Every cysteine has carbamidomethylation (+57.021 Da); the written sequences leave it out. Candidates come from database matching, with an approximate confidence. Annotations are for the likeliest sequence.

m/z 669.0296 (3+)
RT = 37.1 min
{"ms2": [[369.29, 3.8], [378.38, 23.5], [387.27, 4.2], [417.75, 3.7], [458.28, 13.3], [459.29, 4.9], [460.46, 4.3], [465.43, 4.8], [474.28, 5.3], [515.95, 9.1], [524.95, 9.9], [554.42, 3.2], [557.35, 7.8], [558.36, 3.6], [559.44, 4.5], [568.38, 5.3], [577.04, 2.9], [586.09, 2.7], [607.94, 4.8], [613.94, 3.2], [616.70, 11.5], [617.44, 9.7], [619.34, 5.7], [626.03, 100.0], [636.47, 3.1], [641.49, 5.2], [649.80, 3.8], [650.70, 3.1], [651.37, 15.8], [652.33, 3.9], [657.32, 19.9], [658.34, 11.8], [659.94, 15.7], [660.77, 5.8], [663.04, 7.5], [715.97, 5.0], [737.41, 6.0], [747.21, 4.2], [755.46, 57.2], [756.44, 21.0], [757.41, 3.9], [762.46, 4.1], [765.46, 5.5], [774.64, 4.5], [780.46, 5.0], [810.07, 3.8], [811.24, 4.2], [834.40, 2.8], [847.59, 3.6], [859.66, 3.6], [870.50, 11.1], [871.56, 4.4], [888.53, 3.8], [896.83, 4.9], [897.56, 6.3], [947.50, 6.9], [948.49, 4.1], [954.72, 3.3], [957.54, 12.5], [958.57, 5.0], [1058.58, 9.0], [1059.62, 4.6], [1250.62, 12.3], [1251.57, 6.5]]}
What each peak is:
378.38	y7++
387.27	y3+
417.75	b8++
458.28	y4+
459.29	y4+ isotope
474.28	b9++
515.95	b10-H2O++
524.95	b10++
557.35	y5+
558.36	y5+ isotope
568.38	b11++
616.70	b12-H2O++
619.34	b6+
626.03	b12++
737.41	y7-H2O+
755.46	y7+
756.44	y7+ isotope
762.46	y14++
834.40	b8+
847.59	y16++
870.50	y8+
871.56	y8+ isotope
947.50	b9+
948.49	b9+ isotope
957.54	y9+
958.57	y9+ isotope
1058.58	y10+
1059.62	y10+ isotope
1250.62	b12+
1251.57	b12+ isotope
Top hit: PDVGLHQSLTSDPTVAVLR
How sure: high
PTMs: none; Formula: C87H145N25O29; Calculated mass: 2004.0640 Da; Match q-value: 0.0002; Observed mass: 2004.067 Da; Order not fixed by the main ion series: P1-V3, G4-L5, Q7-S8, P13-T14, V17-R19

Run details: Synthetic tryptic peptide pools, 1 h LC gradient, Orbitrap Fusion Lumos, DDA with HCD, ion trap CID, ETD fragmentation methods. Conditions of this sample: run type: standard; material: synthetic tryptic peptide pool. The technique used to fragment the peptides was CID. Fragment m/z values are accurate only to about 0.5. Material: synthetic peptides.